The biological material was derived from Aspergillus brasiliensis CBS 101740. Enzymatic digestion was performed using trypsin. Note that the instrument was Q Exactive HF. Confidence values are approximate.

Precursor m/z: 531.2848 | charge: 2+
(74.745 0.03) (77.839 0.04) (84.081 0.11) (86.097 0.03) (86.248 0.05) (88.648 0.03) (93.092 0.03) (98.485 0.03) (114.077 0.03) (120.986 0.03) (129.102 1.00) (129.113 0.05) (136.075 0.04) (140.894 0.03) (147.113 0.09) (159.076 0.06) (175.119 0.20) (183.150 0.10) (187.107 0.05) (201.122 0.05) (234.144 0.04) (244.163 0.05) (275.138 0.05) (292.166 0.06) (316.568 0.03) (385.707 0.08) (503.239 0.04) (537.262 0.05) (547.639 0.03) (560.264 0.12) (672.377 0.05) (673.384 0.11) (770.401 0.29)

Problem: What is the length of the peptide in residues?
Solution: It has 10 residues.

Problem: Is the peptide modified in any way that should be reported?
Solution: No, none to report.

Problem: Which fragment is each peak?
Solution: 147.113 is y1 +K, 234.144 is y2 +S, 503.239 is y5 +GPD, 560.264 is y6 +G, 770.401 is y8 +PI, 385.707 is y8²⁺, 292.166 is b2 +YK, 129.102 is y1-H2O, 275.138 is b2-NH3, 537.262 is internal PIGGPD, 84.081 is imm. K-NH3, 86.097 is imm. L/I, 136.075 is imm. Y

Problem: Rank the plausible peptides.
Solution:
#1 YKPIGGPDSK [99%]